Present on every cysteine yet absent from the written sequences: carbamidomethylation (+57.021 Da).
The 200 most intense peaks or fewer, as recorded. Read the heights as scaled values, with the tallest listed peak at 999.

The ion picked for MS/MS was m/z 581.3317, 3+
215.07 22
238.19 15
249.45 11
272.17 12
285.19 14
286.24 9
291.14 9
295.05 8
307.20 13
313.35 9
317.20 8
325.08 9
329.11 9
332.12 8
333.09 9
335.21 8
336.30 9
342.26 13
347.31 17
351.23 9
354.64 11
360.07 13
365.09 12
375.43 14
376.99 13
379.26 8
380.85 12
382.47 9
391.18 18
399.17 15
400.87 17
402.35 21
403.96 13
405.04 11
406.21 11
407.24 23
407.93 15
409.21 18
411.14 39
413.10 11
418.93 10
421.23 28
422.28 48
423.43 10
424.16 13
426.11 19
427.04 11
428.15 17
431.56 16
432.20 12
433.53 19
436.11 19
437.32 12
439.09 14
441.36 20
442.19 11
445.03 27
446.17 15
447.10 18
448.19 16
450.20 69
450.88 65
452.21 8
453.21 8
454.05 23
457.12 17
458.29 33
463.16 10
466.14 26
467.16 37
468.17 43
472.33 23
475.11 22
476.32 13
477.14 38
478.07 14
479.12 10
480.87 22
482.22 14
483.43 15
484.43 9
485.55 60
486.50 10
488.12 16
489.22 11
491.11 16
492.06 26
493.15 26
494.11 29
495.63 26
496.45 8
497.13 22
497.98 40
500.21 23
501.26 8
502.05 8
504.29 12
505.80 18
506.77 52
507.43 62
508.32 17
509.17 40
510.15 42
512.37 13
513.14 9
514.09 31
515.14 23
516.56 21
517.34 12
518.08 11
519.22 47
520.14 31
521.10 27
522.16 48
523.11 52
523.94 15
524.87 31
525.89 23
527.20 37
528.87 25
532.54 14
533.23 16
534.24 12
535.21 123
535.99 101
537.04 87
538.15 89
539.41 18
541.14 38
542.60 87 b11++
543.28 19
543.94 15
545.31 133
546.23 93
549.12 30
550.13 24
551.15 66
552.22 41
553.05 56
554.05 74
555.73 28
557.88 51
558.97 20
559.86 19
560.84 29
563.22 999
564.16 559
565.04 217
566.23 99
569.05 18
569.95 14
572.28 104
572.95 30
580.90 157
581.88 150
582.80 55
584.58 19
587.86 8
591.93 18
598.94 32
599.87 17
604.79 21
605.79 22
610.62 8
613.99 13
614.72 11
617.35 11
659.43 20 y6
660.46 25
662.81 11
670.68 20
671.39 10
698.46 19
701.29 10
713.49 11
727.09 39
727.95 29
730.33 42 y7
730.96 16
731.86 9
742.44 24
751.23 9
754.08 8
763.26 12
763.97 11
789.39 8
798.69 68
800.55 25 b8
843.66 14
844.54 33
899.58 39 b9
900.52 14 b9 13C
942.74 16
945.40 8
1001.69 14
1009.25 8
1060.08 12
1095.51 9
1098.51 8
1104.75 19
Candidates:
#1 DRSTALGVVIAIEQAAK (probable)
Modified residues: none; Formula: C75H132N22O25; Explained intensity: 3%; Bond coverage: 4 of 16; Precursor neutral mass: 1740.973 Da; Order not shown by the fragments: D1-V8, I12-K17

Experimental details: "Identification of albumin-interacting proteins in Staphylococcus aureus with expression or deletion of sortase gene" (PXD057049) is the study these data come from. The biological source of the sample is Staphylococcus aureus. Recorded for this sample: genotype: srtA deletion; treatment: albumin bait; extract: albumin pull-down. enzyme=trypsin. Peptides were fragmented with CID and the spectra were recorded on LTQ Orbitrap Elite. Low-resolution MS/MS; allow 0.5 m/z on fragment masses.